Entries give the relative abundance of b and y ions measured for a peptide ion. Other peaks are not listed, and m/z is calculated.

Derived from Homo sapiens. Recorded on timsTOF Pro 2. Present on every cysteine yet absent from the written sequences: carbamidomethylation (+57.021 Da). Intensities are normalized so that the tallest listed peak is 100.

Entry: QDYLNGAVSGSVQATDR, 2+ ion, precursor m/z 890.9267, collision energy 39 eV
244.093	100	b2
391.194	38	y3
407.156	87	b3
462.231	45	y4
520.240	40	b4
590.289	34	y5
634.283	61	b5
691.305	36	b6
762.342	48	b7
776.390	27	y7
833.411	9	y8
861.410	16	b8
920.443	59	y9
1019.512	16	y10
1090.549	26	y11
1147.570	44	y12
1374.697	8	y14

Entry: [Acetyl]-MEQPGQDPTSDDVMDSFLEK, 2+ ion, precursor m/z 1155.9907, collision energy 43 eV
276.155	99	y2
303.101	47	b2
431.159	100	b3
528.212	73	b4
536.308	77	y4
585.234	59	b5
623.340	15	y5
713.292	92	b6
738.367	31	y6
828.319	60	b7
869.407	63	y7
925.372	68	b8
968.476	56	y8
1026.420	72	b9
1083.503	96	y9
1198.530	56	y10
1285.562	35	y11
1442.574	28	b13
1483.662	44	y13

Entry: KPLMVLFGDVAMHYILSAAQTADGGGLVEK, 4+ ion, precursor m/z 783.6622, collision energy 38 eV
285.178	43	b5(2+)
375.224	84	y3
423.222	57	y9(2+)
470.280	30	b4
473.746	56	y10(2+)
488.308	32	y4
501.278	35	b9(2+)
545.329	28	y5
569.348	30	b5
586.331	57	b11(2+)
602.351	13	y6
659.372	49	y7
682.432	36	b6
720.381	49	b13(2+)
774.399	64	y8
801.912	25	b14(2+)
829.500	57	b7
845.436	47	y9
846.944	23	y17(2+)
858.454	45	b15(2+)
914.996	100	b16(2+)
915.473	44	y18(2+)
946.484	53	y10
958.512	47	b17(2+)
994.031	31	b18(2+)
1001.549	47	b9
1029.549	47	b19(2+)
1074.543	32	y11
1093.579	61	b20(2+)
1100.617	33	b10
1145.580	42	y12
1171.654	45	b11
1439.754	31	b13

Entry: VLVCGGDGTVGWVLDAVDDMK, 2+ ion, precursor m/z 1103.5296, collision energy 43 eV
393.180	100	y3
472.259	28	b4
508.207	60	y4
607.276	68	y5
678.313	53	y6
701.329	40	b7
758.350	49	b8
859.398	48	b9
906.424	40	y8
1005.492	46	y9
1201.567	23	b12
1248.593	32	y11
1300.635	26	b13
1620.757	24	y15

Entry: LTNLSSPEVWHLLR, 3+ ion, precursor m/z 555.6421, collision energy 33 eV
329.182	22	b3
401.287	41	y3
412.250	55	y6(2+)
525.298	27	y8(2+)
538.346	100	y4
568.814	28	y9(2+)
616.330	29	b6
724.425	34	y5
823.494	23	y6
952.536	22	y7
1049.589	17	y8
1136.621	34	y9
1223.653	24	y10

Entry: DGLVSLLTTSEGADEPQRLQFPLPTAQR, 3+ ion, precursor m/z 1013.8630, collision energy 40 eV
385.208	80	b4
465.264	79	y8(2+)
472.240	67	b5
529.293	46	y9(2+)
572.315	78	y5
585.324	44	b6
685.399	44	y6
698.408	11	b7
776.441	44	y13(2+)
782.452	53	y7
799.456	74	b8
840.963	98	y14(2+)
900.504	69	b9
929.520	84	y8
933.995	38	y16(2+)
935.463	69	b18(2+)
962.505	58	y17(2+)
1027.027	72	y18(2+)
1070.543	100	y19(2+)
1121.067	79	y20(2+)
1170.663	85	y10
1171.590	47	y21(2+)
1228.132	61	y22(2+)
1328.190	53	y24(2+)

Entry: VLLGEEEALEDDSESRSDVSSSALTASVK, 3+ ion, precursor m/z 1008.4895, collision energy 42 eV
326.244	55	b3
383.265	30	b4
404.250	100	y4
512.308	56	b5
618.382	43	y6
641.350	55	b6
689.419	20	y7
770.393	17	b7
776.451	35	y8
841.430	20	b8
950.515	37	y10
954.514	18	b9
970.956	91	y19(2+)
1035.477	48	y20(2+)
1049.584	79	y11
1080.993	29	b20(2+)
1083.557	38	b10
1092.019	50	y21(2+)
1127.538	80	y22(2+)
1192.059	50	y23(2+)
1256.580	54	y24(2+)
1321.102	48	y25(2+)
1349.612	45	y26(2+)
1406.154	60	y27(2+)

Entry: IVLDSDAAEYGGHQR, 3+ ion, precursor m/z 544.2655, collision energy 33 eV
440.236	60	y3
459.215	81	y8(2+)
494.733	98	y9(2+)
497.258	66	y4
552.247	71	y10(2+)
554.279	94	y5
643.330	100	b6
653.276	63	y12(2+)
714.367	45	b7
717.343	80	y6
846.385	48	y7
917.422	60	y8
988.460	48	y9
1103.486	50	y10
1190.518	41	y11

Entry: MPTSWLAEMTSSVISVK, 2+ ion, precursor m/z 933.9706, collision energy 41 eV
246.181	81	y2
330.148	100	b3
333.213	99	y3
417.180	65	b4
446.297	20	y4
545.366	45	y5
603.260	52	b5
716.344	56	b6
787.381	79	b7
820.477	69	y8
916.423	25	b8
951.518	57	y9
1047.464	41	b9
1080.561	97	y10
1151.598	85	y11
1264.682	77	y12
1450.761	48	y13
1537.793	19	y14

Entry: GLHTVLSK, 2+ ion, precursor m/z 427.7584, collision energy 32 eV
234.145	96	y2
308.172	100	b3
347.229	96	y3
409.219	94	b4
508.288	61	b5

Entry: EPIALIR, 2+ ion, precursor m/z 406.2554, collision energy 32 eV
227.103	70	b2
288.203	60	y2
340.187	66	b3
411.224	52	b4
472.324	39	y4
524.308	50	b5
585.408	100	y5

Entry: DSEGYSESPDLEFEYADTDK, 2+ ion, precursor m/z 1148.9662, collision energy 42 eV
478.214	47	y4
549.251	73	y5
552.194	75	b5
712.315	100	y6
768.268	56	b7
841.357	38	y7
855.300	81	b8
1117.468	64	y9
1309.507	11	b12
1442.632	22	y12
1529.664	52	y13
1585.618	11	b14
1658.707	35	y14

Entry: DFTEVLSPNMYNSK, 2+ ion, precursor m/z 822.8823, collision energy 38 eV
348.188	22	y3
364.150	66	b3
493.193	54	b4
511.251	25	y4
592.261	100	b5
642.292	17	y5
705.345	40	b6
853.387	25	y7
940.419	57	y8
1003.473	19	b9
1053.503	39	y9
1152.572	28	y10
1281.614	30	y11

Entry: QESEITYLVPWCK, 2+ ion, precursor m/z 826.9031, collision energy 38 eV
258.108	15	b2
307.143	31	y2
345.140	59	b3
474.183	40	b4
493.223	38	y3
587.267	74	b5
590.276	100	y4
688.315	26	b6
689.344	54	y5
802.428	17	y6
964.462	24	b8
965.491	16	y7
1063.531	21	b9
1066.539	44	y8
1179.623	15	y9
1395.698	45	y11